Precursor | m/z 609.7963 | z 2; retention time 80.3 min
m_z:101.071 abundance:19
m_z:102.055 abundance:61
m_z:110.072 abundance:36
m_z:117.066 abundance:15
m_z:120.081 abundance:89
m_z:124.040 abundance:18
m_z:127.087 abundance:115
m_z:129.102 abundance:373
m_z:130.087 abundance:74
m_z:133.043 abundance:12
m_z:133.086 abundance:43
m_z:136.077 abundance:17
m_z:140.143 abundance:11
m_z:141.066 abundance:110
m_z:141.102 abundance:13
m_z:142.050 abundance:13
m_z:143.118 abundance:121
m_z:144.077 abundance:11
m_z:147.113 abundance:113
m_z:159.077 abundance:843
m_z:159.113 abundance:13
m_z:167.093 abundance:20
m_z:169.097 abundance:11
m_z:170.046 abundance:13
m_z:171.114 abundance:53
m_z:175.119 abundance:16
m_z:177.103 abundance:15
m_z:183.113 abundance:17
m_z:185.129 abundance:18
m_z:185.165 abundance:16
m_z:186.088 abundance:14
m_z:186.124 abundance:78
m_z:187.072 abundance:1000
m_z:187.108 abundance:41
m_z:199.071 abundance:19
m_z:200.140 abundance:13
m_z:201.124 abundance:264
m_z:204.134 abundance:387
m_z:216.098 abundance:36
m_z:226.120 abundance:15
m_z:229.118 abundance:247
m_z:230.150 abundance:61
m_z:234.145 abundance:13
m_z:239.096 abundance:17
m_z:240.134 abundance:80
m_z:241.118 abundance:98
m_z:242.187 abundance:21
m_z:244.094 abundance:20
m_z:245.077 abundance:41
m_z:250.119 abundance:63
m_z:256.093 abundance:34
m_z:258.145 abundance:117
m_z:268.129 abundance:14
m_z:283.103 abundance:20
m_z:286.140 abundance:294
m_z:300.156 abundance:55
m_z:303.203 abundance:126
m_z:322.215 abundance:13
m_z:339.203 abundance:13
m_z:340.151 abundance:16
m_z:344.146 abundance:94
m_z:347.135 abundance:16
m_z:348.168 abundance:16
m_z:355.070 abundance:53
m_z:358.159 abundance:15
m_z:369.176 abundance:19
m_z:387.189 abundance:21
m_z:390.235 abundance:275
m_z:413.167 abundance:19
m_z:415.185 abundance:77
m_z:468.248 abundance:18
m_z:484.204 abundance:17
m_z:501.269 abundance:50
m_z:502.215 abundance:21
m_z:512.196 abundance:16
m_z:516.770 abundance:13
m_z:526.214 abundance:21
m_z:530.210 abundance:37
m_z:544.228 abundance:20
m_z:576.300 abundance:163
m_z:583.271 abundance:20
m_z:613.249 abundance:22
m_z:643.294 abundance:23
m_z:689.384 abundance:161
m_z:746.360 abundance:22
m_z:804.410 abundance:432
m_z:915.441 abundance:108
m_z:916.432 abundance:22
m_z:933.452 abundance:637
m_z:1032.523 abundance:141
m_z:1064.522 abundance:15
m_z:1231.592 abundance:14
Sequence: DAVEDLE[Carbamidomethyl]SVGK
Est. probability: 90%
PTMs: carbamidomethylation on E7 | Formula: C50H83N13O22 | Calculated mass: 1217.5776 Da | Precursor error: +0.4 ppm | Matched intensity: 81% | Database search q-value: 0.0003 | From protein: Dermcidin (DCD, P81605) | Species: Homo sapiens | Precursor neutral mass: 1217.578 Da
Fragment assignments: {"187.072": "b2+", "159.077": "a2+", "933.452": "y8+", "804.410": "y7+", "204.134": "y2+", "129.102": "y1-H2O+", "286.140": "b3+", "390.235": "y4+", "201.124": "internal-VE-CO", "229.118": "internal-VE", "576.300": "y5+", "689.384": "y6+", "1032.523": "y9+", "303.203": "y3+", "143.118": "internal-AV-CO", "258.145": "a3+", "147.113": "y1+", "915.441": "y8-H2O+", "344.146": "internal-VED", "186.124": "y2-H2O+", "415.185": "b4+", "130.087": "y1-NH3+", "102.055": "immonium E", "300.156": "internal-LE[Carbamidomethyl]", "171.114": "internal-AV", "187.108": "y2-NH3+", "245.077": "internal-ED", "530.210": "b5+", "643.294": "b6+", "916.432": "y8-NH3+", "387.189": "a4+", "502.215": "a5+", "544.228": "internal-EDLE[Carbamidomethyl]", "512.196": "b5-H2O+", "340.151": "internal-EDL-H2O", "358.159": "internal-EDL", "268.129": "b3-H2O+", "516.770": "y9++"}

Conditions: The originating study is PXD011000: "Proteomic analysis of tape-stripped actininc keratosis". The sample is from Homo sapiens. Experimental condition: material: skin stratum corneum (tape strip); clinical group: actinic keratosis lesion. enzyme=trypsin. Fragmentation: HCD; instrument: Q Exactive.